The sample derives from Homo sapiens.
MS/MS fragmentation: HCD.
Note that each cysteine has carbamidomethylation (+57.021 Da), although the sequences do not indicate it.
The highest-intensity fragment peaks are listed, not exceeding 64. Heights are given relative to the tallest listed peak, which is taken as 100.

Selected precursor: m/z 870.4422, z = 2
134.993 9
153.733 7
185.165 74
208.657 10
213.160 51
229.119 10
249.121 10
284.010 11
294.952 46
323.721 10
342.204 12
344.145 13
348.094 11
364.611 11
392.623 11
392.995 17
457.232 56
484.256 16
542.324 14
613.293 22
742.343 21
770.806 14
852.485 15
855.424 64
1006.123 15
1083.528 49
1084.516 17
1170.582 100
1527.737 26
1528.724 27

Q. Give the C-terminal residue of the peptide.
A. Lysine (K).

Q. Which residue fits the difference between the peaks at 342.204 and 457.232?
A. With a residue mass of 115.027, aspartate (D) matches the gap of 115.028.

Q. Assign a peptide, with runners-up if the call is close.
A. LVEDISDILEEHAEK
Conf.: firm, 99%
Next best: none found

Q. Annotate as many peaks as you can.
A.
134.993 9 ?
153.733 7 ?
185.165 74 a2
208.657 10 ?
213.160 51 b2
229.119 10 internal VE
249.121 10 ?
284.010 11 ?
294.952 46 ?
323.721 10 ?
342.204 12 b3
344.145 13 internal VED
348.094 11 ?
364.611 11 ?
392.623 11 ?
392.995 17 ?
457.232 56 b4
484.256 16 y4
542.324 14 ?
613.293 22 y5
742.343 21 y6
770.806 14 ?
852.485 15 ?
855.424 64 y7
1006.123 15 ?
1083.528 49 y9
1084.516 17 ?
1170.582 100 y10
1527.737 26 y13
1528.724 27 ?